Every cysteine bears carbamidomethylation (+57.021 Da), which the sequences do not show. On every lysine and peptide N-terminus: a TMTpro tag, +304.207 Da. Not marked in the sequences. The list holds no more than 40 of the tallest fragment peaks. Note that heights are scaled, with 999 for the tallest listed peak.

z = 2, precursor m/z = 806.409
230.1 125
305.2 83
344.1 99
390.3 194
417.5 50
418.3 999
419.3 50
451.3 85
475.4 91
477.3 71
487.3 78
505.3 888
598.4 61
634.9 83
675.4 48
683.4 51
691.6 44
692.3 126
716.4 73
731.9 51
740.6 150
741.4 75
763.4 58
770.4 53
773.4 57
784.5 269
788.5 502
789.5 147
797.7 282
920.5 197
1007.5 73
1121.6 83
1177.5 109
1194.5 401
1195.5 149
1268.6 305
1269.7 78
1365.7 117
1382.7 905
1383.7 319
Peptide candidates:
#1 IGPGSGFSNFNPN (confident)
Mods: only the fixed ones; Monoisotopic mass: 1610.8014 Da; Backbone bonds with an ion: 9 of 12; Termini: one end was not made by the enzyme
What each peak is: y2 at 230.1, y3 at 344.1, y6 at 692.3, y12 at 1194.5, b1 at 418.3, b2 at 475.4, b5 at 716.4, b6 at 773.4, b7 at 920.5, b8 at 1007.5, b9 at 1121.6, b10 at 1268.6, b11 at 1382.7, y6-17 at 675.4, y12-17 at 1177.5, b11-17 at 1365.7, a1 at 390.3, prec-18^2+ at 797.7, b1 isotope at 419.3, y12 isotope at 1195.5, b10 isotope at 1269.7, b11 isotope at 1383.7

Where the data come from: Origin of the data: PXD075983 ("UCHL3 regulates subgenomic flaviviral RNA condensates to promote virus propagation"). In terms of species, the sample is from Homo sapiens. The sample: strain: HEK293; material: streptavidin pulldown of cell lysate; extract: biotinylated proteins (BASU proximity labelling, streptavidin enrichment); mixed conditions: ZIKV sfRNA-BoxB or control RNA motif, Zika virus or mock infection. For digestion, trypsin was used. Run on Q Exactive HF, fragmented with CID. Expect fragment mass errors of up to 0.5 m/z.